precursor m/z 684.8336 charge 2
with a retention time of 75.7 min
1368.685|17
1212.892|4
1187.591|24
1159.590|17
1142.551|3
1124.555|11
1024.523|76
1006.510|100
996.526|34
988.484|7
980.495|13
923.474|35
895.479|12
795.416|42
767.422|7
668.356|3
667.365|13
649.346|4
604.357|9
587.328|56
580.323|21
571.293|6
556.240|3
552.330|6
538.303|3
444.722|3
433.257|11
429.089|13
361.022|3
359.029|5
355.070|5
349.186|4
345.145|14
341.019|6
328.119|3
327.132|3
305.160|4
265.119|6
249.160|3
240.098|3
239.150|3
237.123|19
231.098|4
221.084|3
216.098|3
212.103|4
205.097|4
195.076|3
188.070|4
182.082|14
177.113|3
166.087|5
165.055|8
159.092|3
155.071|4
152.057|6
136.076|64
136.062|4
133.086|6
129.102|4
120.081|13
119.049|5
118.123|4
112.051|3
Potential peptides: {"RLYFSQQTYY": "99%"}
PTMs: none | Calculated mass: 1367.6510 Da | Matched intensity: 66% | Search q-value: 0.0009 | Species: Homo sapiens | Stretches of unproven order: R1-Y3, S5-Q6
Ion assignments:
1368.685|17 [?]
1212.892|4 [?]
1187.591|24 [b9]
1159.590|17 [a9]
1142.551|3 [?]
1124.555|11 [?]
1024.523|76 [b8]
1006.510|100 [b8-H2O]
996.526|34 [a8]
988.484|7 [?]
980.495|13 [?]
923.474|35 [b7]
895.479|12 [a7]
795.416|42 [b6]
767.422|7 [a6]
668.356|3 [?]
667.365|13 [?]
649.346|4 [b5-H2O]
604.357|9 [?]
587.328|56 [?]
580.323|21 [b4]
571.293|6 [?]
556.240|3 [y4-H2O]
552.330|6 [a4]
538.303|3 [?]
444.722|3 [?]
433.257|11 [b3]
429.089|13 [?]
361.022|3 [?]
359.029|5 [?]
355.070|5 [?]
349.186|4 [?]
345.145|14 [y2]
341.019|6 [?]
328.119|3 [?]
327.132|3 [y2-H2O]
305.160|4 [?]
265.119|6 [internal-TY]
249.160|3 [?]
240.098|3 [?]
239.150|3 [?]
237.123|19 [internal-TY-CO]
231.098|4 [?]
221.084|3 [?]
216.098|3 [internal-SQ]
212.103|4 [?]
205.097|4 [?]
195.076|3 [?]
188.070|4 [?]
182.082|14 [y1]
177.113|3 [?]
166.087|5 [?]
165.055|8 [?]
159.092|3 [?]
155.071|4 [?]
152.057|6 [?]
136.076|64 [immonium Y]
136.062|4 [?]
133.086|6 [?]
129.102|4 [?]
120.081|13 [immonium F]
119.049|5 [?]
118.123|4 [?]
112.051|3 [?]

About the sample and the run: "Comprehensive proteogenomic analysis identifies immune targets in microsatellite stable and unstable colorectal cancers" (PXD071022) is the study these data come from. The sample under study is from Homo sapiens. Sample conditions: material: primary tumor tissue (sigmoid colon); clinical group: colon adenocarcinoma; extract: HLA class I peptides (W6/32 immunoprecipitation). Keep in mind that nobody digested this sample with a protease before measuring it. The data come from Orbitrap Ascend.